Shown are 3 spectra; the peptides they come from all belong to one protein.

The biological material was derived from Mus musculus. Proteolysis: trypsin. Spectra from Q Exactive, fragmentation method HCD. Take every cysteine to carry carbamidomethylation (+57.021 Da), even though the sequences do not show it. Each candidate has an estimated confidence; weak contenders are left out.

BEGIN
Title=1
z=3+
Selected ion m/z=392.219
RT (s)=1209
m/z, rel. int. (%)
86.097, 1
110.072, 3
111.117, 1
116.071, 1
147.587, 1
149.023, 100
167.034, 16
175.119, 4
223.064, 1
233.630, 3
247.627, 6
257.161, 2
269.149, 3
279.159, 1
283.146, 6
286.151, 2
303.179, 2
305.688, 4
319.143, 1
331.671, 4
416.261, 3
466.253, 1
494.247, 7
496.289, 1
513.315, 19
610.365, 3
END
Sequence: HRAEAPPLQR
Match confidence: 0.99
Explained peaks: {"513.315": "y4", "494.247": "b4", "247.627": "b4²⁺", "283.146": "b5²⁺", "305.688": "y5²⁺", "331.671": "b6²⁺", "175.119": "y1", "610.365": "y5", "416.261": "y3", "110.072": "Imm-H", "303.179": "y2", "257.161": "y4²⁺", "286.151": "y2-NH3", "147.587": "b2²⁺", "86.097": "Imm-L/I", "466.253": "a4", "496.289": "y4-NH3"}

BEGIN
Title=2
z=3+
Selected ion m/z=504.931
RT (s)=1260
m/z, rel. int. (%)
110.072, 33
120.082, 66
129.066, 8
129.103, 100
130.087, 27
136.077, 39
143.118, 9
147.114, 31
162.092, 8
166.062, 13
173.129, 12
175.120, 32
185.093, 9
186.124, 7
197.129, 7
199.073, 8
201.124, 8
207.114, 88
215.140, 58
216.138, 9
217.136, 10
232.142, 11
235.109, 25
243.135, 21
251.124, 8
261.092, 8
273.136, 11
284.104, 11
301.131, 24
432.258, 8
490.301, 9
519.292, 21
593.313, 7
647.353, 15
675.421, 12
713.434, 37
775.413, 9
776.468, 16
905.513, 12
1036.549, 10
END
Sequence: LESFMETGKGASKK
Match confidence: 0.99
Explained peaks: {"129.103": "y1-H2O", "120.082": "Imm-F", "215.140": "a2", "147.114": "y1", "130.087": "y1-NH3", "243.135": "b2", "776.468": "y8", "675.421": "y7", "905.513": "y9", "1036.549": "y10", "490.301": "y5"}
Further peaks fit a co-eluting peptide: SFQQSSLGR (2+, m/z 505.26): y1 175.120, y2 232.142, b2 235.109, y4 432.258, y5 519.292, y6 647.353, y7 775.413

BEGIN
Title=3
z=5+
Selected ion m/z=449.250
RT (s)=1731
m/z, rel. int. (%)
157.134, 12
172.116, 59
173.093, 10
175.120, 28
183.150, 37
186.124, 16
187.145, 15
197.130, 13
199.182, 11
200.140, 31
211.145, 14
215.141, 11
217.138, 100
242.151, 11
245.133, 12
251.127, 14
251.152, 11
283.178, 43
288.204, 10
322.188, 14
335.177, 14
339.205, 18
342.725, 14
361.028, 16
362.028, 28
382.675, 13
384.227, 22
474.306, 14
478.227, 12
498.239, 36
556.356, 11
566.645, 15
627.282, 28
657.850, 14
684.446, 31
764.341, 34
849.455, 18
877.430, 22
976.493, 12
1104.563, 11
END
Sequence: MITAKPGKTPIQVLHEYGMK
Match confidence: 0.99
Explained peaks: {"217.138": "a2", "283.178": "internal KPG", "498.239": "y4", "764.341": "y6", "627.282": "y5", "877.430": "y7", "384.227": "internal PGKT", "339.205": "internal PIQ", "849.455": "y15²⁺", "566.645": "y15³⁺", "657.850": "y11²⁺", "335.177": "y3", "382.675": "y6²⁺", "245.133": "b2", "976.493": "y8", "1104.563": "y9"}

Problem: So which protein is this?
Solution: Interferon-inducible double-stranded RNA-dependent protein kinase activator A (Prkra, Q9WTX2).

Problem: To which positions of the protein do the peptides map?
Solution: HRAEAPPLQR (6-15), MITAKPGKTPIQVLHEYGMK (26-45), LESFMETGKGASKK (165-178).

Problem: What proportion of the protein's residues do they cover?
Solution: The protein has 313 residues and they cover 44 of them (14%).